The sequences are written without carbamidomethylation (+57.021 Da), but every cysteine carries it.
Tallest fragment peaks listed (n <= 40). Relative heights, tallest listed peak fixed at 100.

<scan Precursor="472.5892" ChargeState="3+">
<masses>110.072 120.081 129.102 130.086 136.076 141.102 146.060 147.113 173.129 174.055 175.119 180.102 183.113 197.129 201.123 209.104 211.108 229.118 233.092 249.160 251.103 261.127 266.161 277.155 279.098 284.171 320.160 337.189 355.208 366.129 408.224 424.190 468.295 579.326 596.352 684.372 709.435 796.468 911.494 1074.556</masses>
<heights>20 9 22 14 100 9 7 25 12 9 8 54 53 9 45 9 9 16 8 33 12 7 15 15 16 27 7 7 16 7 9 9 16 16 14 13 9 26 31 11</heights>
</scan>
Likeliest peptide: EVLYDSLQLAHK (99%)
PTMs: none
Molecular formula: C64H102N16O20
Calculated monoisotopic mass: 1414.7456 Da
Precursor mass error: +0.1 ppm
Matched intensity: 69%
Bonds covered: 10 of 11
Measured neutral mass: 1414.746 Da
Stretches of unproven order: E1-V2
Ion assignments:
110.07 → imm H
129.10 → y1-H2O
130.09 → y1-NH3
136.08 → imm Y
147.11 → y1
201.12 → a2
209.10 → int(AH)
211.11 → b2-H2O
229.12 → b2
249.16 → int(LY-CO)
251.10 → int(YD-CO)
266.16 → y2-H2O
277.16 → int(LY)
279.10 → int(YD)
284.17 → y2
355.21 → y3
366.13 → int(YDS)
468.30 → y4
579.33 → y5-NH3
596.35 → y5
709.44 → y6
796.47 → y7
911.49 → y8
1074.56 → y9

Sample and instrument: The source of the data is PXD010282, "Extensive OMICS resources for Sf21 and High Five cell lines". Species listed for the study: Spodoptera frugiperda and Trichoplusia ni. Experimental condition: strain: Sf21; material: cells; extract: tryptic peptides, high pH reversed-phase prefractionated; method: MaxQuant Andromeda peak list, HCD FTMS. Digestion enzyme: trypsin. Peaks come from MaxQuant's processed lists, in which most multiply charged fragments are given as 1+.